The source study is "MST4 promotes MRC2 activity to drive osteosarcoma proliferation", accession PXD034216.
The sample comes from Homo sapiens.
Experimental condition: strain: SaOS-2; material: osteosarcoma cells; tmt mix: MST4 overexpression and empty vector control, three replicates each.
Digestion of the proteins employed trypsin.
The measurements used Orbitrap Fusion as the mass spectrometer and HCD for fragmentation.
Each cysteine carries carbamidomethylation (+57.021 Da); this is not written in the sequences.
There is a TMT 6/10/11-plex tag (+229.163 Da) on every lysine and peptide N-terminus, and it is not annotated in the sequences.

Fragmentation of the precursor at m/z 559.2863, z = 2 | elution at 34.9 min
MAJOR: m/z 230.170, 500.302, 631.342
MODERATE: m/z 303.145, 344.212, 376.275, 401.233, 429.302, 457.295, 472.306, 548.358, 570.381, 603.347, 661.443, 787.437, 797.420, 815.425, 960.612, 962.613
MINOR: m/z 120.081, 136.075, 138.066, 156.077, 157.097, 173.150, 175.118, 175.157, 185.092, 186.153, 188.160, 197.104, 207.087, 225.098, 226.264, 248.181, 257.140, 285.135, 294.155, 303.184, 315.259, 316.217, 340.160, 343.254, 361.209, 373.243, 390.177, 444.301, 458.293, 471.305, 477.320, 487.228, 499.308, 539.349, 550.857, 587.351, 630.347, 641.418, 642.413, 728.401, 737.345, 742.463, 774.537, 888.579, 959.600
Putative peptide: NGVMPSHF
Certainty: secure, 98%
Theoretical neutral mass: 1116.5589 Da; Intensity explained: 61%; Backbone bonds with an ion: 6 of 7; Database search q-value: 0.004; Protein's organism: Homo sapiens; Termini: one end was not made by the enzyme; Order taken from the database: H7-F8
Marked peaks: imm F 120.081, int(GV) 157.097, int(PS) 185.092, int(SH-CO) 197.104, int(SH-H2O) 207.087, int(SH) 225.098, intact tag 230.170, y2-H2O 285.135, y2 303.145, a1 316.217, b1 344.212, a2 373.243, y3 390.177, b2 401.233, a3 472.306, y4 487.228, b3 500.302, a4 603.347, b4 631.342, b5 728.401, a6 787.437, b6-H2O 797.420, b6 815.425